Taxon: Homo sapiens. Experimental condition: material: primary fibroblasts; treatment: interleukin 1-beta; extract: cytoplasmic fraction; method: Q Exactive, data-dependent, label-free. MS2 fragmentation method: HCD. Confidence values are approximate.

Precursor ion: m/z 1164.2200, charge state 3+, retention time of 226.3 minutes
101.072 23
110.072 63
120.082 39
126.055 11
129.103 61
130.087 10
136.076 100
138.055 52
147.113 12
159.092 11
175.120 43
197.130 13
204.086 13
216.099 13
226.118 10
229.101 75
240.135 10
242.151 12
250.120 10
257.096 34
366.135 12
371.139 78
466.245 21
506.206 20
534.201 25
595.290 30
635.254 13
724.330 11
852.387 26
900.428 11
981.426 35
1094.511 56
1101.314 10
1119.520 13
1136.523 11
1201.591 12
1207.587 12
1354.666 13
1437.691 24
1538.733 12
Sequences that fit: {"C(+57.02)INYTNEKLQQLFN(+0.98)HTMFILEQEEYQR": "doubtful", "C(+57.02)INYTN(+0.98)EKLQQLFNHTMFILEQEEYQR": "doubtful", "C(+57.02)INYTNEKLQQ(+0.98)LFNHTMFILEQEEYQR": "doubtful", "C(+57.02)INYTNEKLQ(+0.98)QLFNHTMFILEQEEYQR": "doubtful"}
Too few site-determining ions to place the modification firmly.
Ion assignments, taking the likeliest candidate:
101.072 23 imm. Q
110.072 63 imm. H
120.082 39 imm. F
126.055 11 unassigned
129.103 61 unassigned
130.087 10 unassigned
136.076 100 imm. Y
138.055 52 unassigned
147.113 12 unassigned
159.092 11 unassigned
175.120 43 y1
197.130 13 unassigned
204.086 13 unassigned
216.099 13 int TN
226.118 10 unassigned
229.101 75 unassigned
240.135 10 unassigned
242.151 12 int LQ
250.120 10 unassigned
257.096 34 unassigned
366.135 12 unassigned
371.139 78 b3-NH3
466.245 21 y3
506.206 20 unassigned
534.201 25 b4-NH3
595.290 30 y4
635.254 13 b5-NH3
724.330 11 y5
852.387 26 y6
900.428 11 unassigned
981.426 35 y7
1094.511 56 y8
1101.314 10 unassigned
1119.520 13 b9-NH3
1136.523 11 b9
1201.591 12 unassigned
1207.587 12 y9
1354.666 13 y10
1437.691 24 unassigned
1538.733 12 unassigned